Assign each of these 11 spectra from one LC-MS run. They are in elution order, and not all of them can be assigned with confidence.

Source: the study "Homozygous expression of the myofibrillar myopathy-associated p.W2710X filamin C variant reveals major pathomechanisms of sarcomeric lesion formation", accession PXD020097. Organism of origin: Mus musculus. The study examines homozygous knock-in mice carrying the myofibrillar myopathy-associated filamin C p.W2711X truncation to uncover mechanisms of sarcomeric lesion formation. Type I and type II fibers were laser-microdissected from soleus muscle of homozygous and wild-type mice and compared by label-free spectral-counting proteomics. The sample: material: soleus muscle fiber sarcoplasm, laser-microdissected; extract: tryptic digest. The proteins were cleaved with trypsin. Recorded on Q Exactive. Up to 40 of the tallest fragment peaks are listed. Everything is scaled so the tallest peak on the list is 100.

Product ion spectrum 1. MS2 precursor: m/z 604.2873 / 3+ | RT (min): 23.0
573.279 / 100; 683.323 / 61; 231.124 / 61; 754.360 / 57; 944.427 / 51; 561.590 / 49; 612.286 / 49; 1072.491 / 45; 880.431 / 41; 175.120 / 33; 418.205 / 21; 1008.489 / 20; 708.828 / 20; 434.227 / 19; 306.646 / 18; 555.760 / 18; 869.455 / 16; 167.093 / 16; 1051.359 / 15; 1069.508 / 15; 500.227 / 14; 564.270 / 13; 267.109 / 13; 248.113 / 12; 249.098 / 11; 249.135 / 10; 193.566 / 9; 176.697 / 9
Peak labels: y1 +R at 175.120, y3 +QD at 418.205, y4 +H(cam) at 612.286, y4++ at 306.646, y5 +A at 683.323, y6 +A at 754.360, y7++ +L at 434.227, y9 +SD at 1069.508, y12++ +AFE at 708.828, y14+++ +HE at 561.590, b2-NH3 at 249.135, b10-H2O++ at 555.760, internal-HE-H2O at 249.098, internal-HE at 267.109
Ranked matches:
* KHEAFESDLAAH(cam)QDR (leaning, 75%)

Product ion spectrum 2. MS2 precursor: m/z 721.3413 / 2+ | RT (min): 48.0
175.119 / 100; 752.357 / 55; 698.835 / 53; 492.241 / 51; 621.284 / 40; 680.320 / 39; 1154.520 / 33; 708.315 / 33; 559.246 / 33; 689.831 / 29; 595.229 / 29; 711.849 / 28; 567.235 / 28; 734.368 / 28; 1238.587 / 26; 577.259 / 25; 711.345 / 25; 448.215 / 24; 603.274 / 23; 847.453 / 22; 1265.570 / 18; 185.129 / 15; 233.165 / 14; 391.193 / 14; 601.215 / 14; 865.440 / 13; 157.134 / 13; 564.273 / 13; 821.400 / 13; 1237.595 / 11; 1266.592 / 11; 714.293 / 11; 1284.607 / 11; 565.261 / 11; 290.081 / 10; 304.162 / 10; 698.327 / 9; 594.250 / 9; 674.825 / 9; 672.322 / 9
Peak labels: y1 +R at 175.119, y2 +E at 304.162, y3 +S at 391.193, y4 +T at 492.241, y5 +E at 621.284, y6 +I at 734.368, y7 +L at 847.453, b2 +LA at 185.129, b5 +E(al)QE at 595.229, b6 +L at 708.315, b7 +I at 821.400, y5-H2O at 603.274, a2 at 157.134, a5 at 567.235, a6 at 680.320
Ranked matches:
* LAEQELIETSER, carrying an aluminium ion in place of three protons (+23.958 Da) at an undetermined site (fairly confident, 90%)

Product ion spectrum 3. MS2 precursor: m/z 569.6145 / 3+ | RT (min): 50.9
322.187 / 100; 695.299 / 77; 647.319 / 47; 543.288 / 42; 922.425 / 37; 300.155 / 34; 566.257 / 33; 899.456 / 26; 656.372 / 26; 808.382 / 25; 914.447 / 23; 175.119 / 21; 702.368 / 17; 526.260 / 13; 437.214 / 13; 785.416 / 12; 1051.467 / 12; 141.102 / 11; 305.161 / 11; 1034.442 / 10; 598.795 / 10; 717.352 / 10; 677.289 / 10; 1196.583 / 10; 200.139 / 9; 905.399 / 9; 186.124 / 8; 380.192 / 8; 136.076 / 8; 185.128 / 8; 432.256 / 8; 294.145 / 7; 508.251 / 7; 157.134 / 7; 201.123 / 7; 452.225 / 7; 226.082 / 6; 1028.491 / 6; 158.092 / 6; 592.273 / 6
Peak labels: y1 +R at 175.119, y2 +F at 322.187, y3 +D at 437.214, y4 +E at 566.257, y5 +E at 695.299, y6 +I at 808.382, y7 +N at 922.425, y8 +E at 1051.467, b1 +(cam)-K at 186.124, b5 at 543.288, b6 +I at 656.372, b7 +E at 785.416, b8 +N at 899.456, y1-NH3 at 158.092, y2-NH3 at 305.161, y5-H2O at 677.289, y7-NH3 at 905.399, y8-NH3 at 1034.442, b5-NH3 at 526.260
Ranked matches:
* (cam)-KAGTQIENIEEDFR (leaning, 70%)

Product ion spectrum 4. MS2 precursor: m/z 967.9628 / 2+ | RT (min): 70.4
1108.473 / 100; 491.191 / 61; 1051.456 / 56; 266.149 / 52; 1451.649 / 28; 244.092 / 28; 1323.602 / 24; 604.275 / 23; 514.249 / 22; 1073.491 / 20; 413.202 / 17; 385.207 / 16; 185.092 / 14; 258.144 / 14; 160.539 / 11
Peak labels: y4 at 491.191, y5 +I at 604.275, y9 at 1051.456, y10 +G at 1108.473, y13 +ETL at 1451.649, b4 at 385.207, internal-PS at 185.092, internal-PSVE at 413.202, internal-PSVET at 514.249
Ranked matches:
* SLPSVETLGC(cam)TSVIC(cam)SD(-h2o)K (doubtful, 30%)
* SLPSVETLGC(cam)TSVIC(cam)S(-h2o)DK (doubtful, 10%)
These differ only in where the modification sits.

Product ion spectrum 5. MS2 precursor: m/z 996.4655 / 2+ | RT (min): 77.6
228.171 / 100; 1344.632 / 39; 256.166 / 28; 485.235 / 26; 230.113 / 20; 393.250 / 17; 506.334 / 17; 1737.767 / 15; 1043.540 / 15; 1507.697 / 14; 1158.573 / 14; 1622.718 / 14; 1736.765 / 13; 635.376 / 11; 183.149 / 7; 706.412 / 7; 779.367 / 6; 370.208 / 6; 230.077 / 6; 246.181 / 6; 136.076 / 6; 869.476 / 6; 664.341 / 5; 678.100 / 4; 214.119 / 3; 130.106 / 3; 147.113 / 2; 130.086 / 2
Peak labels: y1 +K at 147.113, y2 +V at 246.181, y3 +F at 393.250, y4 +L at 506.334, y5 +E at 635.376, y6 +A at 706.412, y7 +Y at 869.476, y9 +SS at 1043.540, y10 +D at 1158.573, y12 +GE at 1344.632, y13 +Y at 1507.697, y14 +D at 1622.718, y15 +N at 1736.765, b2 +(cam)-VV at 256.166, b3 +N at 370.208, b4 +D at 485.235, y1-NH3 at 130.086, a2 at 228.171, internal-VN at 214.119, internal-ND at 230.077, Imm-Y at 136.076, y15 isotope at 1737.767
Ranked matches:
* (cam)-VVNDYGEDSSYAELFVK (leaning, 70%)

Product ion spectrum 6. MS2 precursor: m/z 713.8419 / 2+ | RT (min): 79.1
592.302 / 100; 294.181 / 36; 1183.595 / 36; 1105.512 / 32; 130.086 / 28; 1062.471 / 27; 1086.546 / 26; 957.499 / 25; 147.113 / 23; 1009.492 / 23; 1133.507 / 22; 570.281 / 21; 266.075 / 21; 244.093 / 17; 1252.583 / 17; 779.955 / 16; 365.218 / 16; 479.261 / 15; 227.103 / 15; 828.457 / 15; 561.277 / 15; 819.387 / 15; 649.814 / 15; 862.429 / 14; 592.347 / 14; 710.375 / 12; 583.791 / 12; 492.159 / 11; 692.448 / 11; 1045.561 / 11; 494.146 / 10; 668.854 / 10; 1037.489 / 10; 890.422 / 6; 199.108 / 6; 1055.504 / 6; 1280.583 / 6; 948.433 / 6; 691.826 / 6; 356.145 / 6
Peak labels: y1 +K at 147.113, y2 +F at 294.181, y3 +A at 365.218, y4 +N at 479.261, y5 +L at 592.347, y8 +E(na)TI at 957.499, y9 +E at 1086.546, y10 +P at 1183.595, y10++ at 592.302, y11++ +D at 649.814, b3 +GAD at 244.093, b9 at 948.433, b10 +N at 1062.471, b11 +A at 1133.507, b12 +F at 1280.583, y1-NH3 at 130.086, y10-NH3++ at 583.791, a11 at 1105.512, a12 at 1252.583, internal-PE-CO at 199.108, internal-PE at 227.103
Ranked matches:
* GADPEETILNAFK and a sodium ion in place of a proton (+21.982 Da), position not fixed by the fragments (fairly confident, 90%)

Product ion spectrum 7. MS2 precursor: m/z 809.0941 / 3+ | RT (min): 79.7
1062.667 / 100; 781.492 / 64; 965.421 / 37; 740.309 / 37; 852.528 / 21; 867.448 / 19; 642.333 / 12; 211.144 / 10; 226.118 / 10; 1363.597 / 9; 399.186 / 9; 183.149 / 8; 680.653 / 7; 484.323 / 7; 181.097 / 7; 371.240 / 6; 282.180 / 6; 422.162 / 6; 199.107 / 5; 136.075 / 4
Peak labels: y3 +VPR at 371.240, y4 +L at 484.323, y7 +PTV at 781.492, y8 +A at 852.528, y10 +PL at 1062.667, b6 at 740.309, b8 +PQ at 965.421, b12 at 1363.597, b6-H3PO4 at 642.333, b8-H3PO4 at 867.448, internal-TP-H2O at 181.097, internal-PL-CO at 183.149, internal-TP at 199.107, internal-PL at 211.144, internal-PQ at 226.118, internal-PLA at 282.180, internal-PTAE at 399.186
Ranked matches:
* RFS(ph)TPAPQPTAEPLAPTVLVPR (leaning, 65%)
* RFST(ph)PAPQPTAEPLAPTVLVPR (doubtful, 20%)
These differ only in where the modification sits.

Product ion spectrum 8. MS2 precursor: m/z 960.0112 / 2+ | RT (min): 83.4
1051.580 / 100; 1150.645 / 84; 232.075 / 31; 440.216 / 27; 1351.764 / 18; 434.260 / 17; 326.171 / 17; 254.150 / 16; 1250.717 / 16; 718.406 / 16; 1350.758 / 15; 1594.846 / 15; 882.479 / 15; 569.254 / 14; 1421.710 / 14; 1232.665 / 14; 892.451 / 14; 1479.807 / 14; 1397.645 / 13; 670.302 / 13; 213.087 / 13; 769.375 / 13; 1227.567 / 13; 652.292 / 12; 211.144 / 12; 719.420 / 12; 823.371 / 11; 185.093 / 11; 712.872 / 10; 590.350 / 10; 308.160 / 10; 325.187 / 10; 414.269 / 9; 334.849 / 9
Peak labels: y4 at 434.260, y5 +K(fo) at 590.350, y6 +Q at 718.406, y9 +GLY at 1051.580, y10 +V at 1150.645, y12 +TV at 1350.758, y13 +E at 1479.807, b2 +DP at 213.087, b3 +L at 326.171, b4 +N at 440.216, b5 +E at 569.254, b6 +T at 670.302, b7 +V at 769.375, b3-H2O at 308.160, b6-H2O at 652.292, a2 at 185.093, internal-PL at 211.144, internal-PLN at 325.187, y12 isotope at 1351.764
Ranked matches:
* DPLNETVVGLYQK(fo)SSLK (fairly confident, 90%)
Elemental formula: C85H139N21O29; Calculated mass: 1918.0048 Da

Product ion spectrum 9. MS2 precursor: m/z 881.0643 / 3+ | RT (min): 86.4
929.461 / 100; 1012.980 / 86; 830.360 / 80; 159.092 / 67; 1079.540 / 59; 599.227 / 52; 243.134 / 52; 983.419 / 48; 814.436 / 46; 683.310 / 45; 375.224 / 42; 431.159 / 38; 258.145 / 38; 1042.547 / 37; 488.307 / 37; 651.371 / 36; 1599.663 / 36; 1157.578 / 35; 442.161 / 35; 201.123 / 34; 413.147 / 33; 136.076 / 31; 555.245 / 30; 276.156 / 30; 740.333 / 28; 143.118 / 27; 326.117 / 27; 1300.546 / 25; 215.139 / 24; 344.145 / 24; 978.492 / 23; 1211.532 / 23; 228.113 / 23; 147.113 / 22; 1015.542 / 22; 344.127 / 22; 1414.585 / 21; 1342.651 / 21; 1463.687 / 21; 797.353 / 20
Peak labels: y1 +K at 147.113, y2 +E at 276.156, y3 +V at 375.224, y4 +I at 488.307, y5 +Y at 651.371, y6 +Y at 814.436, y7 +D at 929.461, y8 +I at 1042.547, y9 +D at 1157.578, y12 +GGA at 1342.651, y18++ at 1012.980, b3 +C(pyrocam)SL at 344.127, b4 +S at 431.159, b7 +WGR at 830.360, b15 at 1599.663, y2-H2O at 258.145, b3-H2O at 326.117, b4-H2O at 413.147, b5-H2O at 599.227, internal-SL at 201.123, internal-DID at 344.145, internal-DYY at 442.161, internal-IDYY at 555.245, Imm-Y at 136.076, Imm-W at 159.092
Ranked matches:
* C(pyrocam)SLSWGRPQEDGGADIDYYIVEK (leaning, 70%)

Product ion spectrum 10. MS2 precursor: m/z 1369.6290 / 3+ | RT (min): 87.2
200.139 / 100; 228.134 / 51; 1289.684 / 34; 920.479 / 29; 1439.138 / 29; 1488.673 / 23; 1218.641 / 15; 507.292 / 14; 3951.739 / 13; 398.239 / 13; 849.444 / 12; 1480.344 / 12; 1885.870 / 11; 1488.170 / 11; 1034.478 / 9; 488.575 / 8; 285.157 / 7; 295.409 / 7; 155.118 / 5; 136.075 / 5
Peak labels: y4 at 507.292, y7 +LND at 849.444, y8 +A at 920.479, y12 at 1218.641, y13 +A at 1289.684, b2 +(cam)-GI at 228.134, b4 +LG at 398.239, b9 at 1034.478, a2 at 200.139, Imm-Y at 136.075
Ranked matches:
* (cam)-GILGYTEDQVVSC(cam)DFNSNSHSSTFDAGAGIALNDNFVK (tentative, 40%)

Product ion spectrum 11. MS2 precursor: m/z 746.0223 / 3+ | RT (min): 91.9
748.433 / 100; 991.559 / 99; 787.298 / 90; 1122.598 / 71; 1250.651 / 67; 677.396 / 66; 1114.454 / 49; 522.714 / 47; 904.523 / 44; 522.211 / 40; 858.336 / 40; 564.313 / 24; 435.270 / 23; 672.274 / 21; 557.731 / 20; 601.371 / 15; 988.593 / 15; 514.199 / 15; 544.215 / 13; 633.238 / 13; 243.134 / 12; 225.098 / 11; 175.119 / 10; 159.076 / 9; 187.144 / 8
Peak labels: y1 +R at 175.119, y3 +LF at 435.270, y4 +E at 564.313, y5 +L at 677.396, y6 +A at 748.433, y7 +K(fo) at 904.523, y8 +S at 991.559, y9 +M at 1122.598, y11 +GA at 1250.651, b2 +HS at 225.098, b5 +GDF at 544.215, b7 +GA at 672.274, b8 +D at 787.298, b9 +A at 858.336, b11++ +QG at 522.211, b12 +A at 1114.454, b12++ at 557.731, internal-LE at 243.134, b11++ isotope at 522.714
Ranked matches:
* HSGDFGADAQGAMSK(fo)ALELFR (fairly confident, 90%)
Elemental formula: C96H146N28O32S; Calculated mass: 2235.0379 Da